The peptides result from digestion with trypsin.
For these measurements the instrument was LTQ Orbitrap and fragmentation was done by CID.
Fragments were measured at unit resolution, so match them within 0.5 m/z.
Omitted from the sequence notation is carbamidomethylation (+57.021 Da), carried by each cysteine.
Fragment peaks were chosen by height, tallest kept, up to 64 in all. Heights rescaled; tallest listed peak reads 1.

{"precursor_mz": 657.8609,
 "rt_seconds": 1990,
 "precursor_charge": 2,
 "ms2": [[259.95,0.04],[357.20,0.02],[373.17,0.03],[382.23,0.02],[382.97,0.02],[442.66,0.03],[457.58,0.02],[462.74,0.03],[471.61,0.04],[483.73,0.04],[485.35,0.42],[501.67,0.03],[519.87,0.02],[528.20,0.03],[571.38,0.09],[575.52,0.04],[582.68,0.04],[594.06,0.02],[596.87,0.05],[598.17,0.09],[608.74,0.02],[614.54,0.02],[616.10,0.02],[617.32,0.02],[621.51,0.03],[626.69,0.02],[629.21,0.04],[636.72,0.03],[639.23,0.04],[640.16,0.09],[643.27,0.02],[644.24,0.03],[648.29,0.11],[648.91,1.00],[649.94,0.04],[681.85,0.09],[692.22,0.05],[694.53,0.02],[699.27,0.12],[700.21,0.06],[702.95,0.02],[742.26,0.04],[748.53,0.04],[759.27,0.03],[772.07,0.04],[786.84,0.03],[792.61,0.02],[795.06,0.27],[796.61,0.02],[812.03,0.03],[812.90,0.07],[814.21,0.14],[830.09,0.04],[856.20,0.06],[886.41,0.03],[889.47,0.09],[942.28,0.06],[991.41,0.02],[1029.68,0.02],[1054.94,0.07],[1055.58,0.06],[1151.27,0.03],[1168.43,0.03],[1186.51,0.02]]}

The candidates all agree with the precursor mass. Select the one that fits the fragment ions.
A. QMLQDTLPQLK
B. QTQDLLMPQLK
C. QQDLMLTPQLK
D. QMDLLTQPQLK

Option A: QMLQDTLPQLK.

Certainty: 99%
Annotation: b3 = 373.17; y8^2+ = 471.61; y4 = 485.35; y5 = 598.17; b5 = 616.10; parent-H2O^2+ = 648.91; y6 = 699.27; y7 = 814.21; b7 = 830.09; y8 = 942.28